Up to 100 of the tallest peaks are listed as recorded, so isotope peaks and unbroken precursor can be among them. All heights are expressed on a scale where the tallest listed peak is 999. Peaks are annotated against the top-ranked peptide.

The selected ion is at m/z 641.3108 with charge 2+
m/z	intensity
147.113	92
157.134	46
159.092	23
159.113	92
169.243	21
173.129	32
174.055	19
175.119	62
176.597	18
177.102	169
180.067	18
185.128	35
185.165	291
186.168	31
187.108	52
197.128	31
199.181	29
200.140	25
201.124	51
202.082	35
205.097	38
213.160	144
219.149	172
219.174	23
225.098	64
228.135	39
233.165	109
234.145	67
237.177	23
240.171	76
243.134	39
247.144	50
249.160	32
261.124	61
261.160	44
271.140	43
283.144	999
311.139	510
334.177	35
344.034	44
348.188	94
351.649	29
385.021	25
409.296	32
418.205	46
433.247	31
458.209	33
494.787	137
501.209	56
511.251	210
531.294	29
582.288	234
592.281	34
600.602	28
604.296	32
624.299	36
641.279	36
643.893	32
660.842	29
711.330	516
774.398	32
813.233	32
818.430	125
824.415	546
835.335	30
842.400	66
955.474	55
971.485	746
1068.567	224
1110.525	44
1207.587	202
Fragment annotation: y1 = 147.11, y2 = 234.15, y3 = 348.19, y4 = 511.25, y5 = 582.29, y6 = 711.33, y7 = 824.42, y8 = 971.49, b2 = 311.14, b3 = 458.21, a2 = 283.14, int. NS = 202.08, int. FL-CO = 233.17, int. LE = 243.13, int. FL = 261.16
Sequences that fit: {"FYFLEAYNSK": "99%"}
PTMs: none
Elemental formula: C63H84N12O17
Precursor error: -0.5 ppm
Bonds covered: 8 of 9
Observed mass: 1280.607 Da

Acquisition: In terms of species, the sample is from Mus musculus. The study identifies RNA sequence elements in mouse 3′ UTRs that direct transcripts to neurites, using a massively parallel reporter assay in neuronal cell lines. Proteins binding the identified localization elements were found by pull-down with desthiobiotinylated RNA probes from lysates of differentiated CAD or N2a cells, followed by LC-MS/MS. Experimental condition: material: RNA pull-down eluate from differentiated neuronal cell lysate; extract: desthiobiotinylated RNA affinity purification. Enzyme: trypsin. Spectrometer: Q Exactive HF. The software merged each recognised isotope cluster into one peak at charge 1.